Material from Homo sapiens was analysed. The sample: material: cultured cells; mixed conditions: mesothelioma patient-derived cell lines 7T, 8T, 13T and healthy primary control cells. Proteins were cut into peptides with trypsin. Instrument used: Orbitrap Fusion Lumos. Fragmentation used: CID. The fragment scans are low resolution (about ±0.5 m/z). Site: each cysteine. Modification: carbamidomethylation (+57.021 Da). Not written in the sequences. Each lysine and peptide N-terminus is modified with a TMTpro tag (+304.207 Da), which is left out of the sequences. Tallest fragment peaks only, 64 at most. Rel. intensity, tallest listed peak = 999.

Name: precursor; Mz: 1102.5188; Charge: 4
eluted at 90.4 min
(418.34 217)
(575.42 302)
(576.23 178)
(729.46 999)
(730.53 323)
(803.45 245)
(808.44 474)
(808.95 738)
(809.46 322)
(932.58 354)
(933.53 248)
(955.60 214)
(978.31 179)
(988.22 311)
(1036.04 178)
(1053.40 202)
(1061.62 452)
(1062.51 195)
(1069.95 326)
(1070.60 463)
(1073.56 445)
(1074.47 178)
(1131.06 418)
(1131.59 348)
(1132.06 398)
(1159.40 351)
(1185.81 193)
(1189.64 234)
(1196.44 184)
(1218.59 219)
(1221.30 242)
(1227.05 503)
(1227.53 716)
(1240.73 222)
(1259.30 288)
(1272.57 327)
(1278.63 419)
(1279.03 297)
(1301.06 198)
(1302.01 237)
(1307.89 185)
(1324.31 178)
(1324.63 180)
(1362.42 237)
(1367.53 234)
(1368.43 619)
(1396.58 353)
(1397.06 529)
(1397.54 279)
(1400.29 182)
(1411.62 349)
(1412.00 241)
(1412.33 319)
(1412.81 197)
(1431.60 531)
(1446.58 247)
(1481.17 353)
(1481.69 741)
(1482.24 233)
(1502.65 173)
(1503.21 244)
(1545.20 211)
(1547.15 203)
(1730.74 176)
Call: LTPLPEDNSMNVDQDGDPSDRMEVQEQEEDISSLIR selected as M+1
Match probability: 0.75
Other contenders: LTPLPEDN(deam)SMNVDQDGDPSDRMEVQEQEEDISSLIR [0.05]
Protein match: DNA-dependent protein kinase catalytic subunit (PRKDC, P78527)
Position in protein: 3197-3232
Protein's organism: Homo sapiens
Precursor neutral mass: 4406.046 Da (M+1 peak)
Peak assignments (best match): 418.34 b1, 575.42 y5, 729.46 b4, 730.53 b4 isotope, 803.45 y7, 932.58 y8, 933.53 y8 isotope, 955.60 b6, 1061.62 y9, 1062.51 y9 isotope, 1070.60 b7, 1131.06 y19²⁺, 1189.64 y10, 1301.06 b21²⁺, 1396.58 y24²⁺, 1431.60 b23²⁺, 1446.58 y12, 1481.17 b24²⁺, 1502.65 y26²⁺, 1545.20 b25²⁺, 1730.74 b13